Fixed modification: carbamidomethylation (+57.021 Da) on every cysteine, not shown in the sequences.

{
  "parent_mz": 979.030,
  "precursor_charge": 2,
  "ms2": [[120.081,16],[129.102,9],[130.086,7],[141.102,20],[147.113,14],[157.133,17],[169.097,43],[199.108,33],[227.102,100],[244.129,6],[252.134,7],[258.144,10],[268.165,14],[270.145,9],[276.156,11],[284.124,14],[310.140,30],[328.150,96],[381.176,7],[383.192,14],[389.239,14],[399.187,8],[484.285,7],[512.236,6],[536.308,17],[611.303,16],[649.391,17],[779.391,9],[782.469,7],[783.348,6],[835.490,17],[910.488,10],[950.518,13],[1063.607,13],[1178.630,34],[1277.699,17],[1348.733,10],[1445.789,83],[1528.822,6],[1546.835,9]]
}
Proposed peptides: {"ALPETPAVDLDSVLFLEK": "99%"}
Modifications: none
Matched intensity: 91%
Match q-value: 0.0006
Protein's organism: Spodoptera frugiperda
Measured neutral mass: 1956.045 Da
Order taken from the database: A1-E4, S12-V13
What each peak is:
| m/z | ion |
|---|---|
| 147.113 | y1 |
| 276.156 | y2 |
| 389.239 | y3 |
| 536.308 | y4 |
| 649.391 | y5 |
| 835.490 | y7 |
| 950.518 | y8 |
| 1063.607 | y9 |
| 1178.630 | y10 |
| 1277.699 | y11 |
| 1348.733 | y12 |
| 1445.789 | y13 |
| 1546.835 | y14 |
| 129.102 | y1-18 |
| 130.086 | y1-17 |
| 258.144 | y2-18 |
| 1528.822 | y14-18 |
| 157.133 | a2 |
| 141.102 | PA-28 internal |
| 169.097 | PA internal |
| 199.108 | TP internal |
| 227.102 | PE internal |
| 252.134 | TPA-18 internal |
| 268.165 | PAV internal |
| 270.145 | TPA internal |
| 310.140 | PET-18 internal |
| 328.150 | PET internal |
| 383.192 | PAVD internal |
| 399.187 | ETPA internal |
| 611.303 | PAVDLD internal |
| 120.081 | F immonium |

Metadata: Species in the dataset: Spodoptera frugiperda and Trichoplusia ni. Sample details: strain: Sf21; material: cells; extract: tryptic peptides, high pH reversed-phase prefractionated; method: MaxQuant Andromeda peak list, HCD FTMS. The sample was digested using trypsin. Fragment m/z values are singly charged equivalents where a charge could be assigned, and as recorded otherwise.